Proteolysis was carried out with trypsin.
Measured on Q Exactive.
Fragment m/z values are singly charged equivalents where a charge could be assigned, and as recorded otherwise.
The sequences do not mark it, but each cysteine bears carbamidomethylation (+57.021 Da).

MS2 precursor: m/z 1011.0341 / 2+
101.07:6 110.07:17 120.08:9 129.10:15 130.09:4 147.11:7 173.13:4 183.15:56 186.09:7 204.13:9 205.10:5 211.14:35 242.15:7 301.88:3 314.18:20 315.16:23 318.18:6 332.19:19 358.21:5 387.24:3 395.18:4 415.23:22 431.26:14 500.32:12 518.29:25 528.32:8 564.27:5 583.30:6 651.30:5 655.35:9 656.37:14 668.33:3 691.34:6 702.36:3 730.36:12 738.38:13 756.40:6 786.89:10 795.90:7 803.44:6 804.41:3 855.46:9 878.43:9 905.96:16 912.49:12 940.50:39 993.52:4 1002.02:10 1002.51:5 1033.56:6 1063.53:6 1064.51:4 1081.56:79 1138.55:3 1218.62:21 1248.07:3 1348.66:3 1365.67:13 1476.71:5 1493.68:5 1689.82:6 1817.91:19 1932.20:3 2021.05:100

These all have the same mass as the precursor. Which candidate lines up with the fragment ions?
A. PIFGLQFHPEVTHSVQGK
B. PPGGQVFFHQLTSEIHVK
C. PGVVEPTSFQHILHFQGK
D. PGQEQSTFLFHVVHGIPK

Candidate A. Matched fragment ions of the b and y series: 20 for A, 2 for B, 4 for C and 2 for D.

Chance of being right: 99%
Explained peaks:
101.07 → immonium Q
110.07 → immonium H
120.08 → immonium F
129.10 → y1-18
130.09 → y1-17
147.11 → y1
183.15 → a2
186.09 → int(QG)
204.13 → y2
205.10 → int(FG)
211.14 → b2
242.15 → int(LQ)
314.18 → y3-18
315.16 → y3-17
318.18 → int(IFG)
332.19 → y3
358.21 → b3
387.24 → a4
415.23 → b4
431.26 → y4
500.32 → a5
518.29 → y5
528.32 → b5
564.27 → int(PEVTH)
655.35 → y6
656.37 → b6
738.38 → y7-18
756.40 → y7
786.89 → b14-18(2+)
795.90 → b14(2+)
803.44 → b7
855.46 → y8
905.96 → y16(2+)
940.50 → b8
1002.02 → prec-18(2+)
1002.51 → prec-17(2+)
1081.56 → y10
1218.62 → y11
1348.66 → y12-17
1476.71 → y13-17
1817.91 → b16
2021.05 → prec